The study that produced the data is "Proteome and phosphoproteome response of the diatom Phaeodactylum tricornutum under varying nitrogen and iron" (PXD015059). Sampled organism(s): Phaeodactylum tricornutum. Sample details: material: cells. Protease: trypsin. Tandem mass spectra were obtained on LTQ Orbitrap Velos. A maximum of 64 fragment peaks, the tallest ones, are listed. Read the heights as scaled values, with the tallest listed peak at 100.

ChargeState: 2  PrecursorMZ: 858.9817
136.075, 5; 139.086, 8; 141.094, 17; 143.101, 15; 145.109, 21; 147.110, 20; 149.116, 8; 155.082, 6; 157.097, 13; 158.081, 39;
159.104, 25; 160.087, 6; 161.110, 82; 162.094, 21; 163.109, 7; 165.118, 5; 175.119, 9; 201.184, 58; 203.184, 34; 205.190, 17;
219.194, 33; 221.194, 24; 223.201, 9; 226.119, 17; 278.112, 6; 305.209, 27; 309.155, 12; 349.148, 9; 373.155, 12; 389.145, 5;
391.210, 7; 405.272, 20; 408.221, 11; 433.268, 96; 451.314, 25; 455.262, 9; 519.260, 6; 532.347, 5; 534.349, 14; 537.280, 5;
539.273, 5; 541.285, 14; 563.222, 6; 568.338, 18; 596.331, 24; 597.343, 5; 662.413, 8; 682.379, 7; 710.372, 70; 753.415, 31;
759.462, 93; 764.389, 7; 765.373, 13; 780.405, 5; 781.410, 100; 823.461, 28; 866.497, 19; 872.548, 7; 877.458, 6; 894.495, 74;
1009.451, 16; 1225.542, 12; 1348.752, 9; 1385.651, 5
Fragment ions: 136.075 Imm-Y, 226.119 internal-PGA, 305.209 intact tag, 349.148 internal-YNA, 373.155 internal-PGAM[+15.9949], 405.272 a1, 433.268 b1, 451.314 y1, 534.349 y2-CH4SO, 568.338 a2, 596.331 b2, 662.413 y4-CH4SO, 682.379 a3, 710.372 b3, 753.415 a4, 759.462 y5-CH4SO, 764.389 b4-NH3, 781.410 b4, 823.461 y5, 866.497 a5, 872.548 y6-CH4SO, 877.458 b5-NH3, 894.495 b5
Best hit: [+304.2054]-QYNALPGAM[+15.9949]K[+304.2054]
Match probability: 0.99
Precursor mass error: -0.1 ppm
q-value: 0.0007
From protein: GrpE protein homolog (PTTT1_LOCUS30162, A0A8J9S7T3)
Protein positions: 40-49
Species: Phaeodactylum tricornutum